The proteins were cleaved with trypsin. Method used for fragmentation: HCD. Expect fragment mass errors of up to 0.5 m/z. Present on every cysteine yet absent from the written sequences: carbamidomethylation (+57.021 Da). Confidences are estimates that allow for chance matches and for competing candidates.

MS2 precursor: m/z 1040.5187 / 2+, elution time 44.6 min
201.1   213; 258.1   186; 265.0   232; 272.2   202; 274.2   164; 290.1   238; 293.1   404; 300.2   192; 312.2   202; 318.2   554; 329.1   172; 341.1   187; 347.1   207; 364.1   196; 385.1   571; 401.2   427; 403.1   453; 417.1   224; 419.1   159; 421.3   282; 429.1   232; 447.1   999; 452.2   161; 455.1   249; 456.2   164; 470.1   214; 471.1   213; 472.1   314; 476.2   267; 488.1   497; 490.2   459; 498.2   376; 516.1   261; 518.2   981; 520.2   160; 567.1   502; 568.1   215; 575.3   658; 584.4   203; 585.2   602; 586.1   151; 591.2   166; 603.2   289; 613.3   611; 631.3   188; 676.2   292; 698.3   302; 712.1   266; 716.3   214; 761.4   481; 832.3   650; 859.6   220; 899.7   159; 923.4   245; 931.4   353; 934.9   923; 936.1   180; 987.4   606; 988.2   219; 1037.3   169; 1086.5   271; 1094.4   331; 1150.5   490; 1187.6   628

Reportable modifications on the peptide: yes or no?
Yes; oxidation on M13.

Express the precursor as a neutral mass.
2079.023 Da = 2 × (m/z − 1.00728).

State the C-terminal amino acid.
Lysine, written K.

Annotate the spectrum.
y3-H2O (329.1), y3 (347.1), b4-H2O (385.1), b4 (403.1), y4 (476.2), b5-H2O (498.2), b5 (516.1), a6 (575.3), b6-H2O (585.2), b6-H2O+i (586.1), b6 (603.2), y5 (613.3), b7-H2O (698.3), b7 (716.3), y9 (987.4), y9+i (988.2), y10 (1150.5)

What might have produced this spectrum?
EGTDLSIITYGAM(+15.99)VHESLK
Reliability: near certain

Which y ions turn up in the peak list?
y3, y4, y5, y9 and y10.